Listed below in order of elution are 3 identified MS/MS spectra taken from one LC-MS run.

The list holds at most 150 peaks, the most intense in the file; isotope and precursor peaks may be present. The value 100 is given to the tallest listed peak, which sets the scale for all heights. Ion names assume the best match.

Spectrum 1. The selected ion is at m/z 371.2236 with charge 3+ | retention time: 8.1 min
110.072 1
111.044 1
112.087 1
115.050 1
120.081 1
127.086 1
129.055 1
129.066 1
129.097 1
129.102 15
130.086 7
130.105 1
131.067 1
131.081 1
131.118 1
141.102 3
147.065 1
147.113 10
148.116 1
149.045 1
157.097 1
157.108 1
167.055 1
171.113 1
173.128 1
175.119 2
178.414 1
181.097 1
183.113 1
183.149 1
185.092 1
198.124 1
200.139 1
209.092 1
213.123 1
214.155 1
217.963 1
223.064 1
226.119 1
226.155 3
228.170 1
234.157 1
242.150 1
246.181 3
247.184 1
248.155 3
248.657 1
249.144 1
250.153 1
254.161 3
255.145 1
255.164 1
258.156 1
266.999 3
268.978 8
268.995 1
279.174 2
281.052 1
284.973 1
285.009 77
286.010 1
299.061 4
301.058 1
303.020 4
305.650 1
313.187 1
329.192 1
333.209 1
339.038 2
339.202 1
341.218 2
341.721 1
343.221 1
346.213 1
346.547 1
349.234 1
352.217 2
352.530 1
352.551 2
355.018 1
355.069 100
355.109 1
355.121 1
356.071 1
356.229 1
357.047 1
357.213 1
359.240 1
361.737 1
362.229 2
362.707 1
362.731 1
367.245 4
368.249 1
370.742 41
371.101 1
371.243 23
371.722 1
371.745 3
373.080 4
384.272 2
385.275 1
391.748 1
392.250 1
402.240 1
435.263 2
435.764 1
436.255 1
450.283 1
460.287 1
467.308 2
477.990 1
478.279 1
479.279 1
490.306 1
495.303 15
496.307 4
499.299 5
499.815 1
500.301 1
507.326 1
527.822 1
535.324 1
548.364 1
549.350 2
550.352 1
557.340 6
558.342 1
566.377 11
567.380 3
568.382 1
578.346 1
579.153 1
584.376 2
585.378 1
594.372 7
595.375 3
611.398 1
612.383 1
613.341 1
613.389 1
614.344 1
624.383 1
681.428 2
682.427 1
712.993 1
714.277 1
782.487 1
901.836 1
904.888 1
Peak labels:
175.119	y1
359.240	y3
460.287	y4
557.340	y5
279.174	y5++
343.221	y6++
782.487	y7
391.748	y7++
435.263	y8++
157.108	y1-H2O
112.087	Imm-R-NH3
392.250	y7++ 13C
435.764	y8++ 13C
558.342	y5 13C
Best candidate: K[GG]SPKPTALR (fairly confident, 90%)
Chemical formula: C48H86N16O14
Precursor mass error: -1.8 ppm
Observed mass: 1110.649 Da

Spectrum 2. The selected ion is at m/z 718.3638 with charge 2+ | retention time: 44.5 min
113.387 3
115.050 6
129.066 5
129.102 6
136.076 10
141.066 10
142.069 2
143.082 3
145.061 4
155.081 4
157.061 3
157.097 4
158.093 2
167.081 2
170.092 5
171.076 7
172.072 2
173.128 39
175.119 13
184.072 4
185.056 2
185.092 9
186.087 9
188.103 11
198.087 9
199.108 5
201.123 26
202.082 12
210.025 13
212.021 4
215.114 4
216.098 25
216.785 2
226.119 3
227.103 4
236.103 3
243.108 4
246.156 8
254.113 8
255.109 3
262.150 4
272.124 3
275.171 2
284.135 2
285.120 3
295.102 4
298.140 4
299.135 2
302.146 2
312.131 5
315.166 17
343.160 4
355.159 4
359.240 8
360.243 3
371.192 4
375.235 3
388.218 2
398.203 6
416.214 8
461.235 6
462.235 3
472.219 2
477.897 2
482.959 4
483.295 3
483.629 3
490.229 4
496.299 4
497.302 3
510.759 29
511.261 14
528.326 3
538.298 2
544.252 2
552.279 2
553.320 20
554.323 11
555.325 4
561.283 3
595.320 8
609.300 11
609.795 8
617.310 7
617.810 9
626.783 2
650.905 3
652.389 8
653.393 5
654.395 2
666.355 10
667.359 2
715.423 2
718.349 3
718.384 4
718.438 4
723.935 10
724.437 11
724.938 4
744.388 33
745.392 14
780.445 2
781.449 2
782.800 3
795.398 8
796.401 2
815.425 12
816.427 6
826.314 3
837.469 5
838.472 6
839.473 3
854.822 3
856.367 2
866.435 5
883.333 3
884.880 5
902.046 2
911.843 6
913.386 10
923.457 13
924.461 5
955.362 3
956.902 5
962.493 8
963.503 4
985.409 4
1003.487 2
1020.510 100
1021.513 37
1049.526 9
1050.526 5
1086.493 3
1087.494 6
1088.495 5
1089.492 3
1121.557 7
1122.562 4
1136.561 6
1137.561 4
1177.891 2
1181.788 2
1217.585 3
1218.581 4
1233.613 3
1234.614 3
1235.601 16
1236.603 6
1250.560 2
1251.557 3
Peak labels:
175.119	y1
262.150	y2
375.235	y3
538.298	y4
595.320	y5
666.355	y6
795.398	y7
398.203	y7++
866.435	y8
923.457	y9
1020.510	y10
510.759	y10++
1121.557	y11
561.283	y11++
1235.601	y12
201.123	b2
315.166	b3
416.214	b4
158.093	y1-NH3
1003.487	y10-NH3
1217.585	y12-H2O
1218.581	y12-NH3
609.300	y12-H2O++
298.140	b3-NH3
552.279	b6-H2O
173.128	a2
388.218	a4
129.066	internal GA
155.081	internal PG
188.103	internal NT-CO
198.087	internal NT-H2O
199.108	internal TP
216.098	internal NT
226.119	internal PGA
254.113	internal AEA-H2O
272.124	internal AEA
355.159	internal PGAE
136.076	Imm-Y
511.261	y10++ 13C
667.359	y6 13C
796.401	y7 13C
924.461	y9 13C
1021.513	y10 13C
1122.562	y11 13C
1236.603	y12 13C
Best candidate: TVNTPGAEAGYISR (confident, 99%)
Chemical formula: C61H98N18O22
Precursor mass error: +1.9 ppm
Observed mass: 1434.713 Da
Probable co-eluting peptide: SNPSSFAPSVGEGAK (2+, m/z 717.85): b2 202.082, y3 275.171, b3 299.135, y5 461.235, y8 744.388, y9 815.425, y10 962.493, y11 1049.526, y12 1136.561, y13 1233.613

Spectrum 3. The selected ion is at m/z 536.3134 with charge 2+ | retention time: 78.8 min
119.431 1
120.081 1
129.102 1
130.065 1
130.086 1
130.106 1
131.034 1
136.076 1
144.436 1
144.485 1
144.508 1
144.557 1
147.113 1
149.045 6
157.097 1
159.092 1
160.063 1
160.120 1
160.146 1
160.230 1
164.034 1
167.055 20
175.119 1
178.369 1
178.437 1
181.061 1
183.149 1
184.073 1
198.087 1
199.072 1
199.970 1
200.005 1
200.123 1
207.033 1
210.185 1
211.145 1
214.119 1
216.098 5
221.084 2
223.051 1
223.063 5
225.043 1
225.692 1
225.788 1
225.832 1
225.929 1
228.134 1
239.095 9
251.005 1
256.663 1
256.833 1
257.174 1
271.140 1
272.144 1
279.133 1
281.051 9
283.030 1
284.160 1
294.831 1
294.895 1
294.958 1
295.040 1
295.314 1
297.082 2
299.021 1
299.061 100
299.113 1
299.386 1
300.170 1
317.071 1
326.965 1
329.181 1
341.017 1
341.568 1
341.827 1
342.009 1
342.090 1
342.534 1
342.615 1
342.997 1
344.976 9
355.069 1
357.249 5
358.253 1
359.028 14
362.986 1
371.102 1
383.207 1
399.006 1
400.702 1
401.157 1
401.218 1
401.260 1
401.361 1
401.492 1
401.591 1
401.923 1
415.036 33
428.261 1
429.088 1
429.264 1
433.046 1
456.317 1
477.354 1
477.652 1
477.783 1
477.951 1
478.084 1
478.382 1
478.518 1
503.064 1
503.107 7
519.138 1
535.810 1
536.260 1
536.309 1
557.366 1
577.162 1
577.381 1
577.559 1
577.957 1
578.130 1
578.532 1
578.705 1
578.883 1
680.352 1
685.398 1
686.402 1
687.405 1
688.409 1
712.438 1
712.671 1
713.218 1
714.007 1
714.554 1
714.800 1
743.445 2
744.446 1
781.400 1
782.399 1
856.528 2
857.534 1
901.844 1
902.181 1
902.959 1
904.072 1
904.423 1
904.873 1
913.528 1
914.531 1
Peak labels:
147.113	y1
357.249	y3
456.317	y4
557.366	y5
743.445	y6
856.528	y7
216.098	b2
329.181	b3
129.102	y1-H2O
130.086	y1-NH3
198.087	b2-H2O
199.072	b2-NH3
159.092	Imm-W
130.106	y1-H2O 13C
358.253	y3 13C
744.446	y6 13C
857.534	y7 13C
Best candidate: SQLWTVPIK (fairly confident, 90%)
Chemical formula: C51H82N12O13
Precursor mass error: -0.2 ppm
Observed mass: 1070.612 Da

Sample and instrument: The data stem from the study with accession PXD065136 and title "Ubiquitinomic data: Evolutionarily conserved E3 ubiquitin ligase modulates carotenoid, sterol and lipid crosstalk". Organism(s): Phaffia rhodozyma. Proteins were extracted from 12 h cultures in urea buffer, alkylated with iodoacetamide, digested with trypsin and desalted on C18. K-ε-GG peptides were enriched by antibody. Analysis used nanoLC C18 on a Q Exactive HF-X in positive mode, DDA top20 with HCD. Conditions of this sample: strain: CBS 6938; material: cells; time: 12 h culture; extract: K-ε-GG ubiquitin remnant peptide enrichment. Protease used: trypsin. Precursors were fragmented using HCD; instrument: Q Exactive HF-X.